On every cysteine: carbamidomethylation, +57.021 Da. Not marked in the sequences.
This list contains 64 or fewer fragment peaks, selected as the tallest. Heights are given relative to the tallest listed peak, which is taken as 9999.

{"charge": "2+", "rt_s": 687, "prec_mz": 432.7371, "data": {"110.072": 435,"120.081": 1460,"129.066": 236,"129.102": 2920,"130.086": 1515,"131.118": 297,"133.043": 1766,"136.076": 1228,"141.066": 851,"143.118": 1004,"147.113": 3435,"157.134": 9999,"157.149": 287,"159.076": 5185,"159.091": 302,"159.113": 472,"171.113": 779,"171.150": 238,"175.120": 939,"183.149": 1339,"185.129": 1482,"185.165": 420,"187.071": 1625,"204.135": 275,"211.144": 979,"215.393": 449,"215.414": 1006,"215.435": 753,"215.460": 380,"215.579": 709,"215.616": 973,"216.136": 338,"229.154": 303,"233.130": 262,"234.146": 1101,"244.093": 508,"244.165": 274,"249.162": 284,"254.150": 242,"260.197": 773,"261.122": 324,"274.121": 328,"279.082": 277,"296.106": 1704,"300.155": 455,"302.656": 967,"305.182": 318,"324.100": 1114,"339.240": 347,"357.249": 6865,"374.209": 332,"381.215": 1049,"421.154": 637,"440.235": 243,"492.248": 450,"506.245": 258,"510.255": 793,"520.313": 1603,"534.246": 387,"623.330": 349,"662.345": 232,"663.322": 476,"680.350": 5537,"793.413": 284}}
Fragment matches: {"147.113": "y1", "260.197": "y2", "357.249": "y3", "520.313": "y4", "680.350": "y5", "185.129": "b2", "129.102": "y1-18", "130.086": "y1-17", "339.240": "y3-18", "663.322": "y5-17", "157.134": "a2", "183.149": "internal PL-28", "211.144": "internal PL", "233.130": "internal YP-28", "261.122": "internal YP", "274.121": "internal LC", "296.106": "internal CY-28", "324.100": "internal CY", "374.209": "internal YPL", "421.154": "internal CYP", "133.043": "imm C(cam)", "136.076": "imm Y"}
Top hit: ALCYPLK
ID confidence: high, 99%
Theoretical neutral mass: 863.4575 Da | Cleavages seen: 5 of 6 | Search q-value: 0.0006 | Species: Brachypodium distachyon

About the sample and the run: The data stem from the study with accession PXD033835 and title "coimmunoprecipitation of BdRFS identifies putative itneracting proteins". This sample is of Brachypodium distachyon origin. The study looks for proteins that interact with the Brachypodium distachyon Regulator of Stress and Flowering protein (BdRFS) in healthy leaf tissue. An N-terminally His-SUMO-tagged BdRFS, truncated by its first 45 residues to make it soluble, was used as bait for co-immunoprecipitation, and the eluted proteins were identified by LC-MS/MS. Sample conditions: material: leaf; health: healthy; extract: co-immunoprecipitation eluate, in-gel trypsin digest. The protein sample was treated with trypsin for digestion. MS2 spectra: HCD, acquired on Q Exactive HF.